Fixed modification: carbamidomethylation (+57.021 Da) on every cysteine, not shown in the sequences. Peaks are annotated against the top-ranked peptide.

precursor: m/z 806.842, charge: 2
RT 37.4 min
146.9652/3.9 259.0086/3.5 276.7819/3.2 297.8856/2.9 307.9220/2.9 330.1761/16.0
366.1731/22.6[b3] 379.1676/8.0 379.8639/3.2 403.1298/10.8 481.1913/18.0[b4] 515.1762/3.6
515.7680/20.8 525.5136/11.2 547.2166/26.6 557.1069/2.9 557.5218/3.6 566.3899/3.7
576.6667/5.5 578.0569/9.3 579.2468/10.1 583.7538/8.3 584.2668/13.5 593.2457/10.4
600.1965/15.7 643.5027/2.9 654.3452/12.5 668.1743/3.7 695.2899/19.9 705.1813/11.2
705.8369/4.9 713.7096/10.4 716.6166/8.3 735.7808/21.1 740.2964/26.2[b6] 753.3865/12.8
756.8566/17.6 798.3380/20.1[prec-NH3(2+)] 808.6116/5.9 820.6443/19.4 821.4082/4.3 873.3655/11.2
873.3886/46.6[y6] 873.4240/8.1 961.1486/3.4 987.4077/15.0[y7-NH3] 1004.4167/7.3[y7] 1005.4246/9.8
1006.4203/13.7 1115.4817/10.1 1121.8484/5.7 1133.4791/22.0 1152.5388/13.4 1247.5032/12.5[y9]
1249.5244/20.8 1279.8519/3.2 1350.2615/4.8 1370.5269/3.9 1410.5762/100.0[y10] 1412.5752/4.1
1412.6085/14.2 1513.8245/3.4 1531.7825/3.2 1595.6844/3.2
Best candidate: TTYDQMY(+79.97)NDLLR
Est. probability: 90%
Modified residues: phosphorylation on Y7
Chemical formula: C66H102N17O26PS
Share of listed intensity explained: 34%
Protein match: RNA polymerase II subunit A C-terminal domain phosphatase SSU72 (SSU72, Q9NP77)
Location: 59-70
Neutral mass: 1611.669 Da

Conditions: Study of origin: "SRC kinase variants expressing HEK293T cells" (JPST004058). The sample under study is from Homo sapiens. Recorded for this sample: strain: HEK293T; material: cell lysate; extract: TiO2 phosphopeptide enrichment. Digestion: trypsin.